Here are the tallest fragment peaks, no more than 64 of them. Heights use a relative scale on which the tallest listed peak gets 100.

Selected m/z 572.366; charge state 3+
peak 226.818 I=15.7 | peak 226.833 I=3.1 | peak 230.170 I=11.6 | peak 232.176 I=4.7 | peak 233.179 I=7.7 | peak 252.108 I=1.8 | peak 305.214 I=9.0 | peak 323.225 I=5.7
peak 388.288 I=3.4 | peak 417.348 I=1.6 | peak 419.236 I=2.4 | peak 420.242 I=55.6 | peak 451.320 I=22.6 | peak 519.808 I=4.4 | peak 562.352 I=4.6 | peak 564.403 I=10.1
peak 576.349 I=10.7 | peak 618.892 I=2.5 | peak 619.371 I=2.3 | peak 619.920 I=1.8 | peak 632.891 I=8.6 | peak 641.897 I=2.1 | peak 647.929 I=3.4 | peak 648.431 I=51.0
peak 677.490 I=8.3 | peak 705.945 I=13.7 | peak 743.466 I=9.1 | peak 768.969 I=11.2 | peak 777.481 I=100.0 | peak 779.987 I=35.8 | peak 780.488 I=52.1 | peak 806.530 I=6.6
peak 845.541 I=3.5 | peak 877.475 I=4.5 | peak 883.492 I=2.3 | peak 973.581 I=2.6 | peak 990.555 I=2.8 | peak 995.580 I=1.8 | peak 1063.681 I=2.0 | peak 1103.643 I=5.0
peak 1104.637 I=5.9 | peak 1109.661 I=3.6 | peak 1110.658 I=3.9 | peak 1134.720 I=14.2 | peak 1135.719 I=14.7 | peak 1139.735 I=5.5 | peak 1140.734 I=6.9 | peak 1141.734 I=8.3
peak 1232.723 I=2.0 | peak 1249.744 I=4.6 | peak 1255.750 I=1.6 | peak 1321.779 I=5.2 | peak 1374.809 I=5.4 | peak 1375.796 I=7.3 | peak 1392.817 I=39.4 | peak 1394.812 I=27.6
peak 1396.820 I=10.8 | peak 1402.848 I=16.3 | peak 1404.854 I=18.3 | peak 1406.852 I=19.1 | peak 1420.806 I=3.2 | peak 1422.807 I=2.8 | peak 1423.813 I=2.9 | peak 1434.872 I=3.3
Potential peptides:
* [TMTpro]-N[Deamidated]GK[TMTpro]ELLK[TMTpro]: confident
Modifications: a TMTpro tag on the N-terminus, deamidation on N1, a TMTpro tag on K3 and a TMTpro tag on K7
Elemental formula: C59[13C]21H138N12[15N]6O21
Organism: Bdellovibrio bacteriovorus
Order not shown by the fragments: none
Annotation: 451.320 [y1] | 564.403 [y2] | 677.490 [y3] | 806.530 [y4] | 619.920 [y5^2] | 648.431 [y6^2] | 420.242 [b1] | 519.808 [b4^2] | 576.349 [b5^2] | 632.891 [b6^2] | 619.371 [internal GK[TMTpro]E] | 305.214 [cleaved tag]

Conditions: Peptides were generated by digestion with trypsin. The spectra were recorded on Orbitrap Fusion Lumos.